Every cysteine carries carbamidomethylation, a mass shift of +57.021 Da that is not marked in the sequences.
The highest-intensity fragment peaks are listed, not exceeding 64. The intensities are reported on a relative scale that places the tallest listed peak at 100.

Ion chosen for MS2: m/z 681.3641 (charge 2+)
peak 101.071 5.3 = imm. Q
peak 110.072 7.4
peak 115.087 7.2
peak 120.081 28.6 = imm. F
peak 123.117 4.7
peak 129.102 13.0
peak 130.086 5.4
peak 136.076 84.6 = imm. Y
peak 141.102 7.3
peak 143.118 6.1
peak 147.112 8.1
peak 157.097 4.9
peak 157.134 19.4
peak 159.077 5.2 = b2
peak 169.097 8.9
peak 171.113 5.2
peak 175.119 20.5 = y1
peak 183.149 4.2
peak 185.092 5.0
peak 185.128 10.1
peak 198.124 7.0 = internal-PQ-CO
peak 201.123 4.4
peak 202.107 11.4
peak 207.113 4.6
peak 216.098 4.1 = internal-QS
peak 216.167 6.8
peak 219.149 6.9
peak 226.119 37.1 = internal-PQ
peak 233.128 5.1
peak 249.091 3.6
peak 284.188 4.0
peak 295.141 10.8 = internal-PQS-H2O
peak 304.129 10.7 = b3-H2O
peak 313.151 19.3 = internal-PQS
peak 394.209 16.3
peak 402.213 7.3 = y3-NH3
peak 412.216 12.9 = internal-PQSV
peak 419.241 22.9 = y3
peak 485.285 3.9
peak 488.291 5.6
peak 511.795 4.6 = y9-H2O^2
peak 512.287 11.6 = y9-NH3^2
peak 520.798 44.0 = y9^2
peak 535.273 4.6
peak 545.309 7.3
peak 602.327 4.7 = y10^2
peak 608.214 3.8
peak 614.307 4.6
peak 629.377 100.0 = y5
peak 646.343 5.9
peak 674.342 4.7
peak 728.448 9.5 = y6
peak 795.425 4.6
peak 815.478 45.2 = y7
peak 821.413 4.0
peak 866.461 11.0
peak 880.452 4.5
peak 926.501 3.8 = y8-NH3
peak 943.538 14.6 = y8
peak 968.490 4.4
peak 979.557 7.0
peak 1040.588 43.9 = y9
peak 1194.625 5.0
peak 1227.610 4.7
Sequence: ASYPQSVPIPFR [secure]
Modified residues: none | Formula: C64H96N16O17 | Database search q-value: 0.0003 | Source protein: Unconventional myosin-Ia (Myo1a, O88329) | Position in protein: 859-870

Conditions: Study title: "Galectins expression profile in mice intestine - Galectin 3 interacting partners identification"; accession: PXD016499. The sample is from Mus musculus. The sample: strain: C57BL/6; material: jejunum enterocytes. Digestion enzyme: trypsin. Fragmentation by HCD.